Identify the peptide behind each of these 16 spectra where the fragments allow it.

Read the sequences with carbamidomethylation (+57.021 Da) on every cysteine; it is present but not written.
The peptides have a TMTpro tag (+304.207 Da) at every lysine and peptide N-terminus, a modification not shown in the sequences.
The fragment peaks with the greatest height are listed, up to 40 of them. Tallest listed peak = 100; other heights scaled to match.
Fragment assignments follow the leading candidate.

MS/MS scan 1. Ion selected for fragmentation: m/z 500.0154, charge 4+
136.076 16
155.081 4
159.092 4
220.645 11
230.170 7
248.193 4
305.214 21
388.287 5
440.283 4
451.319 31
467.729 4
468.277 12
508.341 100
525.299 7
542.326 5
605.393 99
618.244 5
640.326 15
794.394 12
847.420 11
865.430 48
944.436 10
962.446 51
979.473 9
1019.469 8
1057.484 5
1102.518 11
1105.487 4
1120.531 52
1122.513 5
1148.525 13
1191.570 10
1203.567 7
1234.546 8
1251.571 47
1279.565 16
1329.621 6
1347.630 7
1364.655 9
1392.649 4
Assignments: 451.319 = y1, 508.341 = y2, 605.393 = y3, 468.277 = b1, 525.299 = b2, 962.446 = b6, 1148.525 = b7, 1279.565 = b8, 1392.649 = b9, 944.436 = b6-H2O, 440.283 = a1, 1120.531 = a7, 1251.571 = a8, 1364.655 = a9, 155.081 = int PG, 136.076 = immonium Y, 159.092 = immonium W, 305.214 = tag ion
Best candidate: YGDLANWMIPGK with an aluminium ion in place of three protons (+23.958 Da) (unlocalised)
Chance of being right: 90%
Protein: Succinyl-CoA:3-ketoacid-coenzyme A transferase (OXCT1, A0A9F2KWL1)

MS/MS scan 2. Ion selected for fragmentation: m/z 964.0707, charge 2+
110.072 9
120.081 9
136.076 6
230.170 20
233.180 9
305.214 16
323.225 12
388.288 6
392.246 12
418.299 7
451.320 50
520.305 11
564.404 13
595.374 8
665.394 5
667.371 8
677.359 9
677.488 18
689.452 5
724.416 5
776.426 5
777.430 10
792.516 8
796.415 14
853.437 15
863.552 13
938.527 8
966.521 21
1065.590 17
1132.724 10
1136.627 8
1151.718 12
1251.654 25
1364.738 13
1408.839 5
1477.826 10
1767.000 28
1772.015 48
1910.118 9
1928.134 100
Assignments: 451.320 = y1, 595.374 = y3, 677.359 = b3, 776.426 = b4, 1132.724 = y8-H2O, 120.081 = immonium F, 305.214 = tag ion, 777.430 = b4 iso1
Best candidate: WEGVPFVLVSGK at M+1
Chance of being right: 50%

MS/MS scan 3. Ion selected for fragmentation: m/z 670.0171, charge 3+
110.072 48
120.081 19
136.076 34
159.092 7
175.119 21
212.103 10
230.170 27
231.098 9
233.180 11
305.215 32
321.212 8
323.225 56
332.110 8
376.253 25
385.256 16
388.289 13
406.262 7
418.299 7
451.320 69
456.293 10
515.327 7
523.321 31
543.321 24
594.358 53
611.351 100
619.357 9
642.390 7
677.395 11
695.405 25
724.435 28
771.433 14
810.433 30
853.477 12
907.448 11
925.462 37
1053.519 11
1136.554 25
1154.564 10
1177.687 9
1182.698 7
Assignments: 451.320 = y1, 611.351 = y2, 724.435 = y3, 853.477 = y4, 376.253 = b1, 523.321 = b2, 594.358 = b3, 695.405 = b4, 810.433 = b5, 925.462 = b6, 1053.519 = b7, 1154.564 = b8, 677.395 = b4-H2O, 907.448 = b6-H2O, 1136.554 = b8-H2O, 231.098 = int TE, 332.110 = int TDD, 120.081 = immonium F, 305.215 = tag ion
Best candidate: AFATDDQTEICK at M+1
Chance of being right: 99%
Elemental formula: C74[13C]14H141N17[15N]4O29S
Theoretical neutral mass: 2006.0276 Da
Matched intensity: 61%
Protein: Ribosome maturation protein SBDS (SBDS, A0A9F3QTH8)

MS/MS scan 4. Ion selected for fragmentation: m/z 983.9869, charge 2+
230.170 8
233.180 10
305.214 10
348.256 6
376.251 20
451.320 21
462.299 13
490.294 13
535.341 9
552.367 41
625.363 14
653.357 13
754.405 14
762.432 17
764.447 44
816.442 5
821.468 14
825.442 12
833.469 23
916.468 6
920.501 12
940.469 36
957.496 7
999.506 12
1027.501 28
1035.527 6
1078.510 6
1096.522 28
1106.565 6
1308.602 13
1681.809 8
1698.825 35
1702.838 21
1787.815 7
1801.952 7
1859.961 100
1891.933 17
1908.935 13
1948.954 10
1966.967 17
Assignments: nothing assigned
Best candidate: not identified

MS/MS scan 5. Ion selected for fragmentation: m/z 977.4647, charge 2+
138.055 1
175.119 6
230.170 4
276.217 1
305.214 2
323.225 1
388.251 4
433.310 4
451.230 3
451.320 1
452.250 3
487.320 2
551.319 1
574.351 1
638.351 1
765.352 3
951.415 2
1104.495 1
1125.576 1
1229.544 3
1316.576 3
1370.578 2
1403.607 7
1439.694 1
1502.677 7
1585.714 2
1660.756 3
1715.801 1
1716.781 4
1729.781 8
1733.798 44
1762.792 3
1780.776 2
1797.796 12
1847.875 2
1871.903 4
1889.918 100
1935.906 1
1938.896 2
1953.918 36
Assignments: 175.119 = y1, 451.230 = y3, 765.352 = y6, 951.415 = y8, 1370.578 = y12-NH3, 1762.792 = b13-NH3, 1953.918 = prec, 305.214 = tag ion
Best candidate: M(diox)VSSYVGENAEFER
Chance of being right: 40%

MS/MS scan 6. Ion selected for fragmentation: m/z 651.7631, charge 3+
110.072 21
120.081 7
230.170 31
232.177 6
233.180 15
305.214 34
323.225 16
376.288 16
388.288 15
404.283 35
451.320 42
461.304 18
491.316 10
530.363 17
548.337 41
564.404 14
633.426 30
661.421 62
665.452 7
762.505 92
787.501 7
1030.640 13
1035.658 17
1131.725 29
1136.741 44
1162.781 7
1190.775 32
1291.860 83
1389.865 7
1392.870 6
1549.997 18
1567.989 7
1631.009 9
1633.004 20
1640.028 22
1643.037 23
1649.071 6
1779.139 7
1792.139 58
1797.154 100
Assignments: 451.320 = y1, 564.404 = y2, 665.452 = y3, 762.505 = y4, 1291.860 = y6, 404.283 = b1, 491.316 = b2, 548.337 = b3, 661.421 = b4, 1190.775 = b6, 376.288 = a1, 633.426 = a4, 1162.781 = a6, 530.363 = int PK, 305.214 = tag ion
Best candidate: VSGIPKPTLK at M+1
Chance of being right: 99%
Elemental formula: C72[13C]21H161N15[15N]6O22
Theoretical neutral mass: 1951.2652 Da
Matched intensity: 50%
Protein: Titin (TTN, A0A9F5I8Y1)

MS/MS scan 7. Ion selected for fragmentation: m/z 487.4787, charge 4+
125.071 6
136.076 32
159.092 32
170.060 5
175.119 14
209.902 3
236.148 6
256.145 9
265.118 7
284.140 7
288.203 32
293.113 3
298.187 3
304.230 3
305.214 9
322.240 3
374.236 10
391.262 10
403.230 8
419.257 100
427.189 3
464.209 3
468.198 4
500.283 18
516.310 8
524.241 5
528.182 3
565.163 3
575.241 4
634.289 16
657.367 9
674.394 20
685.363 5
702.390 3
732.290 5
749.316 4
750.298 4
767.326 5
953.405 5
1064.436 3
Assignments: 175.119 = y1, 288.203 = y2, 403.230 = y3, 500.283 = y4, 767.326 = y6, 953.405 = y7, 419.257 = b1, 516.310 = b2, 702.390 = b3, 749.316 = y6-H2O, 750.298 = y6-NH3, 468.198 = y7-H2O^2, 1064.436 = y8-H2O, 685.363 = b3-NH3, 391.262 = a1, 674.394 = a3, 256.145 = int PW-CO, 265.118 = int YE-CO, 284.140 = int PW, 293.113 = int YE, 136.076 = immonium Y, 159.092 = immonium W, 305.214 = tag ion
Best candidate: NPWYEWDQPDLR and an aluminium ion in place of three protons (+23.958 Da), position not fixed by the fragments
Chance of being right: 90%
Protein: NADH dehydrogenase [ubiquinone] 1 beta subcomplex subunit 8, mitochondrial (NDUFB8, A0A9F5N2U8)

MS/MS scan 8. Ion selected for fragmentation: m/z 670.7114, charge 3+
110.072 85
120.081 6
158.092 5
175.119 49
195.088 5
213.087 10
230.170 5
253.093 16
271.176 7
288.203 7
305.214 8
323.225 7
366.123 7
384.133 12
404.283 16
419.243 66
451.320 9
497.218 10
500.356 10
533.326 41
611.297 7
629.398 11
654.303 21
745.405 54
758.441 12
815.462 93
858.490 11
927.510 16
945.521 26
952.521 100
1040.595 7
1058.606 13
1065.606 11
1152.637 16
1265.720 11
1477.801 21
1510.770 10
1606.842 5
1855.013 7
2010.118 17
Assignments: 175.119 = y1, 288.203 = y2, 500.356 = y4, 629.398 = y5, 758.441 = y6, 815.462 = y7, 952.521 = y8, 1065.606 = y9, 1152.637 = y10, 1265.720 = y11, 1477.801 = y13, 1606.842 = y14, 404.283 = b1, 533.326 = b2, 745.405 = b4, 858.490 = b5, 945.521 = b6, 1058.606 = b7, 1510.770 = b11, 158.092 = y1-NH3, 271.176 = y2-NH3, 927.510 = b6-H2O, 1040.595 = b7-H2O, 2010.118 = prec, 195.088 = int HG, 213.087 = int PD, 110.072 = immonium H, 305.214 = tag ion
Best candidate: VEPDLSLHGQ(deam)EVIIR
Chance of being right: 99%
Elemental formula: C83[13C]7H149N21[15N]2O28
Theoretical neutral mass: 2009.1118 Da
Matched intensity: 80%
Protein: Myoglobin (MB, A0A9F2N9H4)

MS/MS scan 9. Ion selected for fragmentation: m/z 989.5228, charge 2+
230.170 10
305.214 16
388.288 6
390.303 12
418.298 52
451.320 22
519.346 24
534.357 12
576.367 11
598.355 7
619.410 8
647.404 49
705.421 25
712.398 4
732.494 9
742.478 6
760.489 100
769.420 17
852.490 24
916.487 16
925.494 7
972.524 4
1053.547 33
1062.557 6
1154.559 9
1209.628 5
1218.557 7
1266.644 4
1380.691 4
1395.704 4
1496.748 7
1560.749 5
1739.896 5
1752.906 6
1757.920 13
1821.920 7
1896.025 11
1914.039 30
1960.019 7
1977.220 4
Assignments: 451.320 = y1, 598.355 = y2, 712.398 = y3, 769.420 = y4, 1560.749 = y11, 418.298 = b1, 519.346 = b2, 576.367 = b3, 647.404 = b4, 1209.628 = b8, 1266.644 = b9, 1380.691 = b10, 534.357 = y2-CH4SO, 705.421 = y4-CH4SO, 1395.704 = y10-CH4SO, 1496.748 = y11-CH4SO, 390.303 = a1, 619.410 = a4, 305.214 = tag ion
Best candidate: LTGAVM(diox)HYGNM(ox)K
Chance of being right: 90%
Elemental formula: C73[13C]14H142N18[15N]4O25S2
Theoretical neutral mass: 1977.0309 Da
Matched intensity: 48%

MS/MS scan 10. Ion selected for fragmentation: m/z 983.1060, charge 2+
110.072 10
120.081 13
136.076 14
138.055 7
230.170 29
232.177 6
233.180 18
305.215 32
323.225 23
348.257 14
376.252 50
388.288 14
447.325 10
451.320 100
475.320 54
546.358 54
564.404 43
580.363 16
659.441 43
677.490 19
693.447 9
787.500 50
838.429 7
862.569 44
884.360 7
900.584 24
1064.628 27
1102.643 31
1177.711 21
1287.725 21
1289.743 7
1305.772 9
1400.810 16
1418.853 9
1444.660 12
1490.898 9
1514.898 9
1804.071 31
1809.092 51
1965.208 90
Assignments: 451.320 = y1, 564.404 = y2, 677.490 = y3, 862.569 = y5, 1064.628 = y7, 1177.711 = y8, 1305.772 = y9, 1418.853 = y10, 376.252 = b1, 475.320 = b2, 546.358 = b3, 659.441 = b4, 787.500 = b5, 900.584 = b6, 1102.643 = b8, 1287.725 = b10, 1400.810 = b11, 348.257 = a1, 447.325 = a2, 305.215 = tag ion
Best candidate: AVALQLSDGQILK at M+1
Chance of being right: 99%
Elemental formula: C76[13C]14H156N18[15N]4O25
Theoretical neutral mass: 1963.1963 Da
Matched intensity: 64%
Protein: Elongator complex protein 1 (ELP1, A0A9F2NQY4)

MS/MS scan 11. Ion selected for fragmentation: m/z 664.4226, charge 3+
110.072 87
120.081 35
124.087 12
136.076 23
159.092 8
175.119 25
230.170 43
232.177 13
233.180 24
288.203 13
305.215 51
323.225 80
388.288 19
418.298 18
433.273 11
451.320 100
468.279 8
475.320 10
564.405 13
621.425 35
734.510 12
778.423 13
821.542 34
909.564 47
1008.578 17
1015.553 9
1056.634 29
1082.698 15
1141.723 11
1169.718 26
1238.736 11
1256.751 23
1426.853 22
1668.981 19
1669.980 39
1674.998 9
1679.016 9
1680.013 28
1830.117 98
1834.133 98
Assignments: 451.320 = y1, 564.405 = y2, 621.425 = y3, 734.510 = y4, 821.542 = y5, 909.564 = b3, 1056.634 = b4, 1169.718 = b5, 1256.751 = b6, 1426.853 = b8, 1238.736 = b6-H2O, 1141.723 = a5, 120.081 = immonium F, 305.215 = tag ion
Best candidate: GKDFISLGLK at M+1
Chance of being right: 99%
Elemental formula: C74[13C]21H159N15[15N]6O23
Theoretical neutral mass: 1989.2444 Da
Matched intensity: 38%
Protein: Basement membrane-specific heparan sulfate proteoglycan core protein (HSPG2, A0A9F5JAX4)

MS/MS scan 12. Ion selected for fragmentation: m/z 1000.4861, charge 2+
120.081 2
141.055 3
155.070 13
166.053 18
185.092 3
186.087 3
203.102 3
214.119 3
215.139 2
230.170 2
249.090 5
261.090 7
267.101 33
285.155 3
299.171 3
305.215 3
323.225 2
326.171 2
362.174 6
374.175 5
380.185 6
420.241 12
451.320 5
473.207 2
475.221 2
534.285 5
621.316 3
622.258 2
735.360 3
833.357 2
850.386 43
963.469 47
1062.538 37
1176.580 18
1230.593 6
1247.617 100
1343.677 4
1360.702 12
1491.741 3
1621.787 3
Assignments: 166.053 = y1, 267.101 = y2, 380.185 = y3, 420.241 = b1, 534.285 = b2, 621.316 = b3, 735.360 = b4, 850.386 = b5, 963.469 = b6, 1062.538 = b7, 1176.580 = b8, 1247.617 = b9, 1360.702 = b10, 1491.741 = b11, 203.102 = y2-CH4SO, 249.090 = y2-H2O, 362.174 = y3-H2O, 622.258 = y5-H2O, 833.357 = b5-NH3, 1230.593 = b9-NH3, 1343.677 = b10-NH3, 186.087 = int NA, 214.119 = int VN, 215.139 = int LT, 261.090 = int ME, 285.155 = int VNA, 299.171 = int NAI, 374.175 = int IME, 475.221 = int MELT, 305.215 = tag ion
Best candidate: N(deam)NSNDIVNAIMELTM(ox)
Chance of being right: 95%
Elemental formula: C76[13C]7H139N19[15N]2O31S2
Theoretical neutral mass: 1998.9563 Da
Matched intensity: 92%
Protein: Nascent polypeptide-associated complex subunit alpha isoform X1 (NACA, A0A9F2KTL9)

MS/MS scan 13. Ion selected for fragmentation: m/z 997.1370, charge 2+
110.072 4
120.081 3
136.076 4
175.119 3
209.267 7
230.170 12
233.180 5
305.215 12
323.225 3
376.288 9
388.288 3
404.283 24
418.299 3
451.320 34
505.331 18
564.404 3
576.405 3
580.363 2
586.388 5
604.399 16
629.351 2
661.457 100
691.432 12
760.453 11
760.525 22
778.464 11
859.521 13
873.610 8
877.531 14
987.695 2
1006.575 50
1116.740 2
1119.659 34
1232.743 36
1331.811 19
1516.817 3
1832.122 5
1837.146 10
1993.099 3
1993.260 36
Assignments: 451.320 = y1, 564.404 = y2, 661.457 = y3, 760.525 = y4, 873.610 = y5, 404.283 = b1, 505.331 = b2, 604.399 = b3, 691.432 = b4, 778.464 = b5, 877.531 = b6, 1006.575 = b7, 1119.659 = b8, 1232.743 = b9, 1331.811 = b10, 586.388 = b3-H2O, 760.453 = b5-H2O, 859.521 = b6-H2O, 376.288 = a1, 576.405 = a3, 305.215 = tag ion
Best candidate: VTVSSVEIIVPLK at M+1
Chance of being right: 99%
Elemental formula: C80[13C]14H164N16[15N]4O25
Theoretical neutral mass: 1991.2528 Da
Matched intensity: 80%
Protein: Titin (TTN, A0A9F5I8Y1)

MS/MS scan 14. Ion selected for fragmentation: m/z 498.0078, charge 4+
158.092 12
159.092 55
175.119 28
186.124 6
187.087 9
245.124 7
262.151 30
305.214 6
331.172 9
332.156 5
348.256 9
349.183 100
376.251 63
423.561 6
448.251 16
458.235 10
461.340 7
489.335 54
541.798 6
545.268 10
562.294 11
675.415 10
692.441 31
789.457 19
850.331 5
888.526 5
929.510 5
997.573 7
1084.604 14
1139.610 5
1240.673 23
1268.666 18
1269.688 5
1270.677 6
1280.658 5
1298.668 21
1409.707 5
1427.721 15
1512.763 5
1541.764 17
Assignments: 175.119 = y1, 262.151 = y2, 349.183 = y3, 448.251 = y4, 562.294 = y5, 376.251 = b1, 489.335 = b2, 675.415 = b3, 789.457 = b4, 888.526 = b5, 1427.721 = b9, 1541.764 = b10, 158.092 = y1-NH3, 245.124 = y2-NH3, 331.172 = y3-H2O, 332.156 = y3-NH3, 545.268 = y5-NH3, 1409.707 = b9-H2O, 348.256 = a1, 461.340 = a2, 159.092 = immonium W, 305.214 = tag ion
Best candidate: AIWNVISWENVSSR + an aluminium ion in place of three protons (+23.958 Da) (site open)
Chance of being right: 90%
Protein: Superoxide dismutase (SOD2, A0A9F2R8W7)

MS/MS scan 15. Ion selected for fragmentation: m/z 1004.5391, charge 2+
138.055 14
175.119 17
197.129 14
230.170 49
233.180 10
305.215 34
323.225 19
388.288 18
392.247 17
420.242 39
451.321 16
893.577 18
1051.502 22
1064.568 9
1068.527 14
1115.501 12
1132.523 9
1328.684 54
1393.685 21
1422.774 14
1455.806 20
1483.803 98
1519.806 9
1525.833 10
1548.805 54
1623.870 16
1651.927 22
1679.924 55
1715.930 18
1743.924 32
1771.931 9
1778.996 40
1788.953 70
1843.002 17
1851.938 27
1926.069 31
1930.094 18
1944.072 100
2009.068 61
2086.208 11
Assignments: 893.577 = y5, 420.242 = b1, 1115.501 = b7, 1743.924 = b10, 1843.002 = b11, 1051.502 = b7-CH4SO, 1483.803 = b8-CH4SO, 1679.924 = b10-CH4SO, 1778.996 = b11-CH4SO, 392.247 = a1, 1715.930 = a10, 305.215 = tag ion
Best candidate: DM(ox)GTFNEKPVVF
Chance of being right: 55%

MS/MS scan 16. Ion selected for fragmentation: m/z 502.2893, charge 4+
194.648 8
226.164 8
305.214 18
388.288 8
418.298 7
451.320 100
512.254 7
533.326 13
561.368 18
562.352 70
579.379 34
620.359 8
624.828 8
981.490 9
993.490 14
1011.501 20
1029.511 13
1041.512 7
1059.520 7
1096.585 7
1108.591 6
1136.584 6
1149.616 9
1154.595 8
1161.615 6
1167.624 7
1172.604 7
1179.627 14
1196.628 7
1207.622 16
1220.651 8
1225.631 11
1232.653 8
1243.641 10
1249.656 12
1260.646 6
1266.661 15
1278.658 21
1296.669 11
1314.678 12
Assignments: nothing assigned
Best candidate: no peptide assigned

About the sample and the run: The origin of the sample is Python bivittatus. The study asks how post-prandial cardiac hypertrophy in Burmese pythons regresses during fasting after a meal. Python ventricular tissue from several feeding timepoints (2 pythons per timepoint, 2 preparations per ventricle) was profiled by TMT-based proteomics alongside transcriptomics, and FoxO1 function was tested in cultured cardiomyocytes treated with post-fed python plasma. The enzyme used for digestion was trypsin. Instrument = Q Exactive HF-X. Multiply charged fragments may be listed at their singly charged m/z, since the data were charge-deconvoluted.